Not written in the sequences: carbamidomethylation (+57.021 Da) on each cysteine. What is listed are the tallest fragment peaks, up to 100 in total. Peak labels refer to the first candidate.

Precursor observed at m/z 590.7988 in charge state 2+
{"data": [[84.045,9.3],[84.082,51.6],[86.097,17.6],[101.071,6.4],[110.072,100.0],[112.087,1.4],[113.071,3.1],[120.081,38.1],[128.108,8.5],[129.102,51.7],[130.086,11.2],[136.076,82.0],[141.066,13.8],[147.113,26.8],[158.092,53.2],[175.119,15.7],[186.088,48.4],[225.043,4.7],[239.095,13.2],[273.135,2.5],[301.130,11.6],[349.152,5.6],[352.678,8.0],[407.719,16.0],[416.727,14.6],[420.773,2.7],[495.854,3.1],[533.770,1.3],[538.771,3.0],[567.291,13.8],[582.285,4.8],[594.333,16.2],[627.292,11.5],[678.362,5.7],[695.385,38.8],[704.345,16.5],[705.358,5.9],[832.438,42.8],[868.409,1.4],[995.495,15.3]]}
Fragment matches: 147.113 -> y1 +K, 594.333 -> y4 +QYR, 695.385 -> y5 +T, 832.438 -> y6 +H, 416.727 -> y6(2+), 995.495 -> y7 +Y, 533.770 -> y8(2+) +A, 186.088 -> b2 +NA, 349.152 -> b3 +Y, 129.102 -> y1-18, 130.086 -> y1-17, 678.362 -> y5-17, 407.719 -> y6-18(2+), 158.092 -> a2, 582.285 -> p-17(2+), 273.135 -> YH-28 internal, 301.130 -> YH internal, 84.045 -> Imm-Q-17, 84.082 -> Imm-K-17, 101.071 -> Imm-Q, 110.072 -> Imm-H, 112.087 -> Imm-R-17, 136.076 -> Imm-Y
Peptide candidates:
- NAYHTQYRK - very high
Mods: none; Error: +3.8 ppm; Explained intensity: 77%; Order not fixed by the main ion series: Q6-R8

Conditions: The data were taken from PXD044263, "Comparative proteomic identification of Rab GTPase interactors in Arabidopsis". Sample from Arabidopsis thaliana. Sample details: strain: Col-0; material: roots; treatment: naphthyl acetic acid; dose: 5 µM; time: 3 days after treatment (17 days growth); medium: 0.3x Murashige and Skoog, 1% sucrose, liquid; extract: anti-GFP co-immunoprecipitation of crosslinked microsomes. Enzymatic digestion was performed using trypsin. Acquisition instrument: Q Exactive.